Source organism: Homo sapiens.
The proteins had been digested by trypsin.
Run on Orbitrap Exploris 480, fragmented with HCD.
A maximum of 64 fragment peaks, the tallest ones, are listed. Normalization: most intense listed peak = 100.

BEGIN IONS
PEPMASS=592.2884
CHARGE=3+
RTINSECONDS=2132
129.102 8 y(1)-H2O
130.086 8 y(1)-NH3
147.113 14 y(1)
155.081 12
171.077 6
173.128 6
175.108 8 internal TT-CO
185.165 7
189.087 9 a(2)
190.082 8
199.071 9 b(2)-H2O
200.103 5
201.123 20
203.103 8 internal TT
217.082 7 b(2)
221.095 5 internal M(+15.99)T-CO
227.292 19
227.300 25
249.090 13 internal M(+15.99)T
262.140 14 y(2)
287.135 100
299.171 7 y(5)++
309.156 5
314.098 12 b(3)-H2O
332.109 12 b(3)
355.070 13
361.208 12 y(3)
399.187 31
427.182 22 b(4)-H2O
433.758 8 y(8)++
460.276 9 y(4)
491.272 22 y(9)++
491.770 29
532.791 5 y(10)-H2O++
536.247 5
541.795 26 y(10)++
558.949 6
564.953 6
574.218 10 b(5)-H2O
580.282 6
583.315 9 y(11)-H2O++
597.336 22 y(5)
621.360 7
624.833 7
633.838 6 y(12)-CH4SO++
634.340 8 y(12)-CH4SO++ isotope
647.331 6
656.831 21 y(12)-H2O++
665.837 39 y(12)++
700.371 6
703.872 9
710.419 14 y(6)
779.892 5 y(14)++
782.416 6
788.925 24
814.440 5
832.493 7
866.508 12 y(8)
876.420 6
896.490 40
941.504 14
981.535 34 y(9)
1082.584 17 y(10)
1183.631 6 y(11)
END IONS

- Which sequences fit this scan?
    ESDIM(+15.99)TTN(+0.98)GVIHVVDK (0.99)